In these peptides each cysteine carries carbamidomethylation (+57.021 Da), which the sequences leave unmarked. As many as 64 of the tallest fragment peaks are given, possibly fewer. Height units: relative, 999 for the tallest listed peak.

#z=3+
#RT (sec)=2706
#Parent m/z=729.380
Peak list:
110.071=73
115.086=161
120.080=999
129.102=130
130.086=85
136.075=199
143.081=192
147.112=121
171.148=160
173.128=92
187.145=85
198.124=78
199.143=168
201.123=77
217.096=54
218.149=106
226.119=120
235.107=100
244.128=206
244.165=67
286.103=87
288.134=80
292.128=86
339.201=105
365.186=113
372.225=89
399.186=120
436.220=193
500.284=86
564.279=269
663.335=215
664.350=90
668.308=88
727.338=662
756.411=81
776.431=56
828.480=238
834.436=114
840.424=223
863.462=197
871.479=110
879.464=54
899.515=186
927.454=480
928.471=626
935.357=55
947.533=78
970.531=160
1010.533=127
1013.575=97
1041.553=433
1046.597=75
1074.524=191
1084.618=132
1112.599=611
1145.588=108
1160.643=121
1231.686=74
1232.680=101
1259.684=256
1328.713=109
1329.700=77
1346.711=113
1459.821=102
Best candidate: AATLAERSAGLAFSLYQAM[+15.9949]AK
Assignment confidence: 99%
Protein match: Serpin H1 (SERPINH1, P50454); Protein positions: 40-60; Species: Homo sapiens; Precursor neutral mass: 2185.118 Da; Residues whose order the peaks leave open: L4-G10
Ions assigned:
a2 115.086
F immonium 120.080
y1-H2O 129.102
y1-NH3 130.086
Y immonium 136.075
b2 143.081
y1 147.112
y2-NH3 201.123
internal FS-H2O 217.096
y2 218.149
b3-H2O 226.119
internal FS 235.107
b3 244.128
internal YQ 292.128
b4-H2O 339.201
y3 365.186
y4-CH4SO 372.225
y4 436.220
y5-CH4SO 500.284
y5 564.279
y6 727.338
y7-CH4SO 776.431
y7 840.424
y8-CH4SO 863.462
y8 927.454
b10 928.471
a11 1013.575
b11 1041.553
y9 1074.524
b12 1112.599
b13 1259.684
b14 1346.711

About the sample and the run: organism=Homo sapiens. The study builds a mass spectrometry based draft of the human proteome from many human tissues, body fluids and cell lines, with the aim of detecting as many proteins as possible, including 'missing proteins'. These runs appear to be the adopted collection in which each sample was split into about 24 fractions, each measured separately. Enzymatic digestion was performed using trypsin. Fragmentation = HCD.